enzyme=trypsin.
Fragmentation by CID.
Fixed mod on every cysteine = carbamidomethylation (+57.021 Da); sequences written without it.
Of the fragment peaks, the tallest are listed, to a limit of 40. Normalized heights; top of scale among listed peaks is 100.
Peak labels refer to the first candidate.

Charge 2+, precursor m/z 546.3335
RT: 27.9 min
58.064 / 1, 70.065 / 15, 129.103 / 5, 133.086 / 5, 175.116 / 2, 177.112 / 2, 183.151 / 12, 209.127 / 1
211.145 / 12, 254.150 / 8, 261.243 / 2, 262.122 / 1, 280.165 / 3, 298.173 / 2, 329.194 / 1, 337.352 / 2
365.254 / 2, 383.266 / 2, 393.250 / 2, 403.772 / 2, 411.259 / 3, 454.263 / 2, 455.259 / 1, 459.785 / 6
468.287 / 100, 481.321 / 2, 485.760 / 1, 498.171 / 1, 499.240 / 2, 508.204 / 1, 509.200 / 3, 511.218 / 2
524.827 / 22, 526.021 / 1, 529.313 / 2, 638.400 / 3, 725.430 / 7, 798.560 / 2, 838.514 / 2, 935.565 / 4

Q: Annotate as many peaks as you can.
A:
* 468.287 = y9 2+
* 70.065 = imm(P)
* 211.145 = PL internal
* 183.151 = PL-CO internal
* 254.150 = b2
* 725.430 = y7
* 129.103 = a1
* 935.565 = y9
* 411.259 = PLSL internal
* 280.165 = PLS-H2O internal
* 638.400 = y6
* 175.116 = y1
* 298.173 = PLS internal
* 454.263 = b4
* 838.514 = y8
* 329.194 = y3

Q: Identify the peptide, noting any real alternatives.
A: [Carbamyl]-LPLSLPVGPR (90%)

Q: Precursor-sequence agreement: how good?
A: Theoretical m/z 546.3322; mass error +2.4 ppm.